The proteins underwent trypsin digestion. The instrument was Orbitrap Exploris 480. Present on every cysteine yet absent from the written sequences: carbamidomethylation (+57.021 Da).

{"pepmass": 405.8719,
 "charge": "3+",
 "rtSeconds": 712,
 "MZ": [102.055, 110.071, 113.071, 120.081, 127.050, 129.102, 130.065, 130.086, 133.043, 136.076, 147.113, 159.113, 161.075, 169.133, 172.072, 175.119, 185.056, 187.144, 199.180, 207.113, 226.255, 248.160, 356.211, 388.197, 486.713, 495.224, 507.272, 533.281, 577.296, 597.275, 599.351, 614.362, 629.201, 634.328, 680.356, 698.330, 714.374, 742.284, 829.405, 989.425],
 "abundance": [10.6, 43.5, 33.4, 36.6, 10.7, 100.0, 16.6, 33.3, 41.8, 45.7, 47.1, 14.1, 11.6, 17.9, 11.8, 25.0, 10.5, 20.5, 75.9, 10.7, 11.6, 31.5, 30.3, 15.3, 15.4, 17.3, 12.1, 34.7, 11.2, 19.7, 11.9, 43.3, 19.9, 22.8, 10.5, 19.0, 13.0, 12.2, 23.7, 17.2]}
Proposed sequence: LICDN[+0.9840]THITK - firm, 99%
Modifications: deamidation on N5 | Elemental formula: C51H86N14O18S | Calculated mass: 1214.5965 Da
Peak annotations: 110.07 imm H; 129.10 y1-18; 130.09 y1-17; 133.04 imm C(cam); 147.11 y1; 199.18 a2; 248.16 y2; 486.71 y8-17^2; 495.22 y8^2; 599.35 y5; 714.37 y6; 829.41 y7